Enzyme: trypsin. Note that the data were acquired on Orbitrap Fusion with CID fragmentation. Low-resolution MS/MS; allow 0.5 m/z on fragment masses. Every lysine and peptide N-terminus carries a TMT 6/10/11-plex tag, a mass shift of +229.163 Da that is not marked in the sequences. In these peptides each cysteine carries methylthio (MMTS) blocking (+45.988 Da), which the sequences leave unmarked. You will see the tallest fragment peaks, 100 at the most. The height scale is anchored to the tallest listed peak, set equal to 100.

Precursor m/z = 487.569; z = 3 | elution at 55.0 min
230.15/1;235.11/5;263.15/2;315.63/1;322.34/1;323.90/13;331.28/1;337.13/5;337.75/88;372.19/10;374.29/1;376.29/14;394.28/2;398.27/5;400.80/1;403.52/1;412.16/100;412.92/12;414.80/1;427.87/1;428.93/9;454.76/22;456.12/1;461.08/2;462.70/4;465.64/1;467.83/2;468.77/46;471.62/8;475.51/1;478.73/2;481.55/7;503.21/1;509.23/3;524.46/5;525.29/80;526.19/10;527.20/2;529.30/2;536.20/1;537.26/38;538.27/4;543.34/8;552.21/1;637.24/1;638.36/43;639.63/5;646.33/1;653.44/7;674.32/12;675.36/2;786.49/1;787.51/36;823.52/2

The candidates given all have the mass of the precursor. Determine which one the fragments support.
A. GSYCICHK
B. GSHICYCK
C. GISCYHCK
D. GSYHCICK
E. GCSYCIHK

Answer: D

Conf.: near certain
Assignments:
412.16	b5++
337.75	b4++
525.29	y2
468.77	b6++
638.36	y3
537.26	b3
787.51	y4
376.29	y1
674.32	b4
526.19	y2 iso1
543.34	b7++
481.55	parent-H2O+++
462.70	y5++
538.27	b3 iso1
509.23	a3
263.15	y2++
675.36	b4 iso1